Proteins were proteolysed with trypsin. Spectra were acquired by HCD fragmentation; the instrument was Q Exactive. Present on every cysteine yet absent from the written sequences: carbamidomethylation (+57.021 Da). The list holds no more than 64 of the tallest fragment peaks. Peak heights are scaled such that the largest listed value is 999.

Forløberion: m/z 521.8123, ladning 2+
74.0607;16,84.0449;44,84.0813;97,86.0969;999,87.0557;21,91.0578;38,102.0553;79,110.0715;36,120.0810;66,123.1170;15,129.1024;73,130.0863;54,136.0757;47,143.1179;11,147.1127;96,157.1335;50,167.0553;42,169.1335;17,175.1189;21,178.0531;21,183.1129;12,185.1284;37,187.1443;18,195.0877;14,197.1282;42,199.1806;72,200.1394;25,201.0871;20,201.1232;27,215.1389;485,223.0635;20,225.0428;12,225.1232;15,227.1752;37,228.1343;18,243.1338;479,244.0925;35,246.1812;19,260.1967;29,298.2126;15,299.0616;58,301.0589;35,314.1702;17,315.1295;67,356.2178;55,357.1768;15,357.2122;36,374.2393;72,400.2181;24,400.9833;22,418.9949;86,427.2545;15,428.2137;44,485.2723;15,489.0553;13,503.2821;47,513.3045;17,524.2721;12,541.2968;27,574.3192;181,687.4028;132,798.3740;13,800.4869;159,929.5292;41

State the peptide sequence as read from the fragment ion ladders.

With m/z 521.8123 and charge 2+, the precursor has a neutral mass of 1041.610 Da.

The y series goes from the C-terminus, and its starting value is water plus a proton (19.018):
y1 147.1127: +128.0949 = K
y2 260.1967: +113.0840 = L/I
y3 374.2393: +114.0426 = N
y4 503.2821: +129.0428 = E
y5 574.3192: +71.0371 = A
y6 687.4028: +113.0836 = L/I
y7 800.4869: +113.0841 = L/I
y8 929.5292: +129.0423 = E
The last y ion falls 113.09 short of MH+, which corresponds to L/I

The b series goes from the N-terminus, and its starting value is a proton (1.007):
b2 243.1338: +242.1265 = maybe E + L/I, or K + N; order not shown
b3 356.2178: +113.0840 = L/I

Spectrum assigned to LELLAENIK (calc. 1041.607 Da). Telling L from I takes more than these masses.

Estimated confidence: near certain, 99%
Peak assignments: 147.1127 y1, 260.1967 y2, 374.2393 y3, 503.2821 y4, 574.3192 y5, 687.4028 y6, 800.4869 y7, 929.5292 y8, 243.1338 b2, 356.2178 b3, 129.1024 y1-H2O, 130.0863 y1-NH3, 357.2122 y3-NH3, 485.2723 y4-H2O, 225.1232 b2-H2O, 215.1389 a2, 157.1335 internal LA-CO, 185.1284 internal LA, 199.1806 internal LL-CO, 200.1394 internal NI-CO, 201.0871 internal AE, 227.1752 internal LL, 228.1343 internal NI, 244.0925 internal EN, 298.2126 internal LLA, 314.1702 internal LAE, 315.1295 internal AEN, 357.1768 internal ENI, 427.2545 internal ELLA, 428.2137 internal LAEN, 84.0449 immonium E-H2O, 84.0813 immonium K-NH3, 86.0969 immonium L/I, 87.0557 immonium N, 102.0553 immonium E